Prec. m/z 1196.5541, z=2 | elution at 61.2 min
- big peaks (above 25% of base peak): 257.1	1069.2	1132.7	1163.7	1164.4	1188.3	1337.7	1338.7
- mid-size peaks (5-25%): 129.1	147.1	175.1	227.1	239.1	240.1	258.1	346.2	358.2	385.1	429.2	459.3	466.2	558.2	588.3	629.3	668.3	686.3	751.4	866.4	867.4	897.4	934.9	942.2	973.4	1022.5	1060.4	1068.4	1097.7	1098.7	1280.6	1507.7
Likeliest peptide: QQPEMAEAGLGEEGVDYELAQK
Estimated confidence: 99%
Alternatives: none in contention
Modified residues: none
Chemical formula: C101H158N26O39S
Theoretical neutral mass: 2391.0900 Da
Error: +1.5 ppm
Matched intensity: 54%
Neutral mass: 2391.094 Da
Order taken from the database: P3-A8, G9-L10, G14-V15, A20-Q21
Explained peaks:
129.1  y1-H2O
147.1  y1
239.1  b2-H2O
240.1  b2-NH3
257.1  b2
346.2  y3
459.3  y4
466.2  b4-NH3
588.3  y5
668.3  b6-NH3
751.4  y6
866.4  y7
1022.5  y9
1068.4  y20^2
1132.7  y21^2
1188.3  prec-NH3^2
1280.6  y11
1337.7  y12
1338.7  y12 13C
1507.7  y14

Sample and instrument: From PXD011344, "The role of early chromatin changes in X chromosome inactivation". The biological material was derived from Mus musculus. Recorded for this sample: strain: TX1072 female embryonic stem cell line or derived clone; material: embryonic stem cell nuclear extract; extract: anti-FLAG immunoprecipitation, on-bead digest. The peptides come from proteins digested with trypsin. The spectra come from Orbitrap Fusion, and fragmentation was by HCD. Expect fragment mass errors of up to 0.5 m/z.